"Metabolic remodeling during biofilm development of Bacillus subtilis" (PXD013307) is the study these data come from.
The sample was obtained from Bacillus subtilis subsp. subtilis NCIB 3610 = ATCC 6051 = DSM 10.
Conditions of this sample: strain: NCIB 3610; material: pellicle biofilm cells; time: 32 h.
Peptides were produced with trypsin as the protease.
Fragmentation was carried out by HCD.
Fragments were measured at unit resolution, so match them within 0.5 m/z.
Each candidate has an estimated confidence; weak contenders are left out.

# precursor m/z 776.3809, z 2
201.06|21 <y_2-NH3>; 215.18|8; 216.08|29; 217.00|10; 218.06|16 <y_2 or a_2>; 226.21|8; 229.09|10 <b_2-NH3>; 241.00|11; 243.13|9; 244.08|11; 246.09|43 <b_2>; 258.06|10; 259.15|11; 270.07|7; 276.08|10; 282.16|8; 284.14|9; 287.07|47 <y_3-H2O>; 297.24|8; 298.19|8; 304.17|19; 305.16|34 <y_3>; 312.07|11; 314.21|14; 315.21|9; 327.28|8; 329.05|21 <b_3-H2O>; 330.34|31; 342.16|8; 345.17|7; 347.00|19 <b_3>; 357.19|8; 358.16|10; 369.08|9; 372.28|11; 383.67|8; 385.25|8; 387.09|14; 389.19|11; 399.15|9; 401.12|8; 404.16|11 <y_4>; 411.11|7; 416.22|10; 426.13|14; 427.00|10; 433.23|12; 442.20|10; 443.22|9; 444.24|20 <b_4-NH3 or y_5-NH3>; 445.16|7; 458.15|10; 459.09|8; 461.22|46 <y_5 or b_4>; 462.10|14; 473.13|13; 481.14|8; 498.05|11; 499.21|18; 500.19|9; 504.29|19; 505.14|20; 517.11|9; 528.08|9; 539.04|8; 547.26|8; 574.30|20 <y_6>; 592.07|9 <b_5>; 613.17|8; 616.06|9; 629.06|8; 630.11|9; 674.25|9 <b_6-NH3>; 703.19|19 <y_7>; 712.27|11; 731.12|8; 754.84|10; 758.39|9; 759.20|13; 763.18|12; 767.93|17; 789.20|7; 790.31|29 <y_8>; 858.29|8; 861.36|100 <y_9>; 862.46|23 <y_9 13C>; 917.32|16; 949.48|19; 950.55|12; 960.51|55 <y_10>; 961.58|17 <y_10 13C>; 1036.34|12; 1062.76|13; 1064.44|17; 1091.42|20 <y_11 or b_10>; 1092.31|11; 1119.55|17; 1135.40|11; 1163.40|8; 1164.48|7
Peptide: MNTNMVASELGVSAK
P(correct): 99%
Calculated mass: 1550.7433 Da | Matched intensity: 40% | Bonds covered: 9 of 14